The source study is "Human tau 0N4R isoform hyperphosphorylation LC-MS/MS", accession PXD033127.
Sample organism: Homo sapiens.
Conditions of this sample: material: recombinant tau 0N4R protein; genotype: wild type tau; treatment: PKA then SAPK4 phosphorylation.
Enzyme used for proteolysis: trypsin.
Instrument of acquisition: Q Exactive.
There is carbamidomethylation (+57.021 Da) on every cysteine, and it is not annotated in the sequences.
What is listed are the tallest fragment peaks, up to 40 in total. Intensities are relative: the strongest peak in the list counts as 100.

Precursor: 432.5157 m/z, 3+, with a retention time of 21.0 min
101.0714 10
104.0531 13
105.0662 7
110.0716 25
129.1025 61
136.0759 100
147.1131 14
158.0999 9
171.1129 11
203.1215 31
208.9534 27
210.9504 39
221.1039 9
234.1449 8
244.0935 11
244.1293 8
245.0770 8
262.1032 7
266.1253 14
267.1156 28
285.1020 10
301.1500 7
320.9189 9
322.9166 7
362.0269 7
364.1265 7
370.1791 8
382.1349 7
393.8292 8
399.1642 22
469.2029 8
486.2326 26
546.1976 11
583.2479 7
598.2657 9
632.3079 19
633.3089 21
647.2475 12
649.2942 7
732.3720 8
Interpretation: KDQGGYTM(ox)HQD 0.99
Elemental formula: C52H78N16O21S | Calculated mass: 1294.5248 Da | Precursor error: +0.4 ppm | Explained intensity: 46% | Backbone bonds with an ion: 6 of 10 | Species: Homo sapiens | Specificity: one end was not made by the enzyme | Order not shown by the fragments: K1-D2, Q3-G5, Q10-D11
Fragment ions: [(101.07, "Imm-Q"), (104.05, "Imm-M"), (110.07, "Imm-H"), (136.08, "Imm-Y"), (244.09, "y2-H2O"), (244.13, "b2"), (245.08, "y2-NH3"), (262.10, "y2"), (266.13, "internal HQ"), (285.10, "internal M(ox)H"), (382.13, "y3-NH3"), (399.16, "y3"), (469.20, "b5-NH3"), (486.23, "b5"), (546.20, "y4"), (583.25, "y5-CH4SO"), (647.25, "y5"), (649.29, "b6")]